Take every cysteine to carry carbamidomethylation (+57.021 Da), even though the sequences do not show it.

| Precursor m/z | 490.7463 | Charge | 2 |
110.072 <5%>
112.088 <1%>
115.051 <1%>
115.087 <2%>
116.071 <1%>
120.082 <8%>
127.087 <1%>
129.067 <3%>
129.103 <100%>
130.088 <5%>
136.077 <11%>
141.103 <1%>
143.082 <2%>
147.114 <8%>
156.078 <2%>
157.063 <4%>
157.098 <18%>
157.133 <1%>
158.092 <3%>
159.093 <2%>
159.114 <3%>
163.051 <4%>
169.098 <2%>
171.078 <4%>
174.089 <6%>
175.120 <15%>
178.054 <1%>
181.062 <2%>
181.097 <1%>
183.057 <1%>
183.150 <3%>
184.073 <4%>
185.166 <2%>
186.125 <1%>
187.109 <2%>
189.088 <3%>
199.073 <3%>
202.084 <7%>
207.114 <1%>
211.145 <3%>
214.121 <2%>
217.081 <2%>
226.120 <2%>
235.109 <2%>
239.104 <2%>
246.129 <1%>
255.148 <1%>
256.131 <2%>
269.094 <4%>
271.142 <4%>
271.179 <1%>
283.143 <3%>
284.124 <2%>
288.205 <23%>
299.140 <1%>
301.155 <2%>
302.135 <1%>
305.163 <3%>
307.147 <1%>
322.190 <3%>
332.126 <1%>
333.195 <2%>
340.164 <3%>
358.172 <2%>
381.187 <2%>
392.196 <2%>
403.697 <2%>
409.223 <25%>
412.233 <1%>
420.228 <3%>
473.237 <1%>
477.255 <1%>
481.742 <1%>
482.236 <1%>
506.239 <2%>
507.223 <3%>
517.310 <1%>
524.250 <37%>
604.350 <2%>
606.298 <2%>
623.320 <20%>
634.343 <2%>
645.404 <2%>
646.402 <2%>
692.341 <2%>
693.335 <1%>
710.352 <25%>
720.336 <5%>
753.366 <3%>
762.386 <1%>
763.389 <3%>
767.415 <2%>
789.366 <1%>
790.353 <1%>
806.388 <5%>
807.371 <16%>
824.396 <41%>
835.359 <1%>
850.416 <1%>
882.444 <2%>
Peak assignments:
- y1, 175.120
- y2, 322.190
- y3, 409.223
- y4, 524.250
- y5, 623.320
- y6, 710.352
- y7, 824.396
- b2, 157.098
- b3, 271.142
- b4, 358.172
- y1-NH3, 158.092
- y2-NH3, 305.163
- y3-NH3, 392.196
- y4-H2O, 506.239
- y4-NH3, 507.223
- y5-NH3, 606.298
- y6-H2O, 692.341
- y7-H2O, 806.388
- y7-NH3, 807.371
- y7-H2O^2, 403.697
- b4-H2O, 340.164
- a2, 129.103
- precursor-H2O^2, 481.742
- precursor-NH3^2, 482.236
- int(SV-CO), 159.114
- int(SV-H2O), 169.098
- int(NS-CO), 174.089
- int(NS-H2O), 184.073
- int(VN-CO), 186.125
- int(SV), 187.109
- int(NS), 202.084
- int(SF-CO), 207.114
- int(VN), 214.121
- int(SF), 235.109
- int(VNS-H2O), 283.143
- int(SVD-H2O), 284.124
- int(VNS), 301.155
- int(SVD), 302.135
- imm R-NH3, 112.088
- imm F, 120.082
Candidate peptides:
1. GVNSVDSFR (prob. 99%)
Mods: none; Molecular formula: C41H65N13O15; Bond coverage: 7 of 8; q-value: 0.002; Precursor neutral mass: 979.478 Da; Order taken from the database: G1-V2

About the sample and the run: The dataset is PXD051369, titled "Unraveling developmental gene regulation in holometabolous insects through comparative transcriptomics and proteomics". Sample from Bombyx mori. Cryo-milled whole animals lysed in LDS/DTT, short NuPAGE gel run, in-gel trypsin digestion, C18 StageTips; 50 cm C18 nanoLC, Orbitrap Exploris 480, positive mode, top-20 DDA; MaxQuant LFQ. Conditions of this sample: material: whole animal; time: egg, freshly laid (white); stage: egg. Digestion enzyme: trypsin. Precursors were fragmented using HCD; instrument: Orbitrap Exploris 480.